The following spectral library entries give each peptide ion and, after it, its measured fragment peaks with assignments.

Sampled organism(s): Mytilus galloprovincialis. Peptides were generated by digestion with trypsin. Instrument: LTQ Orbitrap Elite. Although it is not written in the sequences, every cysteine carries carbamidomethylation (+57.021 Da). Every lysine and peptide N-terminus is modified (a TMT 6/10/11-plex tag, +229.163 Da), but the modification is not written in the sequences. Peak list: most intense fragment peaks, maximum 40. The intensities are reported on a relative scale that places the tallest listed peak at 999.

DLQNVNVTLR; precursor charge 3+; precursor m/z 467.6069
110.071	481	?
120.081	358	?
123.474	256	?
198.190	234	?
230.171	446	intact tag
234.238	230	?
248.181	303	?
253.242	522	?
314.593	239	?
315.821	283	?
345.196	999	b1
345.629	258	?
373.408	258	?
429.259	266	?
444.585	247	?
458.283	585	b2
475.310	315	?
488.315	287	y4
491.743	270	?
532.625	300	?
571.897	272	?
574.940	254	?
585.339	374	y5-NH3
586.339	652	b3
602.362	762	y5
612.348	340	?
613.330	471	?
700.382	977	b4
805.037	309	?
833.775	321	?
865.811	337	?
1039.984	374	?
1053.501	351	?
1070.619	374	?
1101.766	426	?
1103.351	380	?
1114.321	433	?
1177.385	487	?
1266.554	423	?
1408.002	439	?
Certainty: 99%